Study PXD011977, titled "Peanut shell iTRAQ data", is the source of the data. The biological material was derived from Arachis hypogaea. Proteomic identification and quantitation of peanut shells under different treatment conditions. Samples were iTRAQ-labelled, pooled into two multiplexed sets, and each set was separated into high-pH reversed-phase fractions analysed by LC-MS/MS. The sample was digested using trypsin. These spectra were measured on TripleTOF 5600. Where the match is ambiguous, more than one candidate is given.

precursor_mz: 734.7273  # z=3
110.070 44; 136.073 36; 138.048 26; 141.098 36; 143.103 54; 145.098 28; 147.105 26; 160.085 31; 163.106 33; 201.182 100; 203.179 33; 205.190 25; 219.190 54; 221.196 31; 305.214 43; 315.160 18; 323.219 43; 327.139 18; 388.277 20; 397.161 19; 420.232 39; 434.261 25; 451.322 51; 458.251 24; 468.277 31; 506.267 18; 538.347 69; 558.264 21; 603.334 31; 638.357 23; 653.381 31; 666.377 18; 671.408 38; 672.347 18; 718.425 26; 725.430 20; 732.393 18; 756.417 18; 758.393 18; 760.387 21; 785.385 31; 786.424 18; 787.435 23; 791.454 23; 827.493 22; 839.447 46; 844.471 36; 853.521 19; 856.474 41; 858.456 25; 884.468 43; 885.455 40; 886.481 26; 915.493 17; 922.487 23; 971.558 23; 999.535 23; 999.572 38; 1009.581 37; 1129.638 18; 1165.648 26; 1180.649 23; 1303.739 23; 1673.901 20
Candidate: [iTRAQ8plex]-EAPLEAASAC[Carbamidomethyl]AGVYGK[iTRAQ8plex]
How sure: 0.90
Theoretical neutral mass: 2201.1612 Da | Matched intensity: 14% | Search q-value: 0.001 | Measured neutral mass: 2201.160 Da | Residues whose order the peaks leave open: A2-E5, A7-A11, G12-V13, Y14-G15
What each peak is:
136.073 Y immonium
305.214 whole tag
434.261 b1
451.322 y1
671.408 y3
827.493 y5
844.471 b5
915.493 b6